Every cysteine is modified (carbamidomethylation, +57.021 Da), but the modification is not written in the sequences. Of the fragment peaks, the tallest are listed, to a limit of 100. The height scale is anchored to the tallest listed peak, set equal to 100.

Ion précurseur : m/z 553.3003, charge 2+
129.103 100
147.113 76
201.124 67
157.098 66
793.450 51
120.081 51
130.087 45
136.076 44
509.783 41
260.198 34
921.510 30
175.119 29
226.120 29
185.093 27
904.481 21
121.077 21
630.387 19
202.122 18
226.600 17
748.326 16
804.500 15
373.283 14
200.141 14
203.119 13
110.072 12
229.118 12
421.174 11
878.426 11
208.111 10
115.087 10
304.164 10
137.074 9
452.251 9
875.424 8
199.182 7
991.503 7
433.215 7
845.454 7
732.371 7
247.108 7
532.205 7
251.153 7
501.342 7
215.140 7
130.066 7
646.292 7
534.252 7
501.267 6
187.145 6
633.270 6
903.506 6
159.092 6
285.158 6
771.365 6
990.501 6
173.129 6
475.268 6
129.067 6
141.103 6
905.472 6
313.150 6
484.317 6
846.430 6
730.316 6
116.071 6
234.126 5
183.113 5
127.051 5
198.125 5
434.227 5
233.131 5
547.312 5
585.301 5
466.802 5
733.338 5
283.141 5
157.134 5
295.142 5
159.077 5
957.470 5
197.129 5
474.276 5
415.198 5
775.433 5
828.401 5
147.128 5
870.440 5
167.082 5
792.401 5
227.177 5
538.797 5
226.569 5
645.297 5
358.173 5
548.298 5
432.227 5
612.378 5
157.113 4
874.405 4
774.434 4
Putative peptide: SPQYEQLLK - secure, 99%
Calculated monoisotopic mass: 1104.5815 Da; Backbone bonds with an ion: 8 of 8; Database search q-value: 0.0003
Assignments: 147.113 is y1 +K; 260.198 is y2 +L; 373.283 is y3 +L; 501.342 is y4 +Q; 630.387 is y5 +E; 793.450 is y6 +Y; 921.510 is y7 +Q; 509.783 is y8^2 +P; 185.093 is b2 +SP; 313.150 is b3 +Q; 129.103 is y1-H2O; 130.087 is y1-NH3; 484.317 is y4-NH3; 612.378 is y5-H2O; 775.433 is y6-H2O; 904.481 is y7-NH3; 452.251 is y7-H2O^2; 501.267 is y8-NH3^2; 167.082 is b2-H2O; 295.142 is b3-H2O; 157.098 is a2; 285.158 is a3; 198.125 is int(PQ-CO); 199.182 is int(LL-CO); 226.120 is int(PQ); 227.177 is int(LL); 421.174 is int(QYE); 136.076 is imm Y

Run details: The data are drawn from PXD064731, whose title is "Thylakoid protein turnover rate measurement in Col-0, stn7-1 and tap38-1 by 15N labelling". Source species: Arabidopsis thaliana. The sample: strain: Col-0; genotype: wild type; treatment: 15N metabolic labelling. The digesting enzyme was trypsin. MS/MS on Orbitrap Exploris 240, fragmentation by HCD.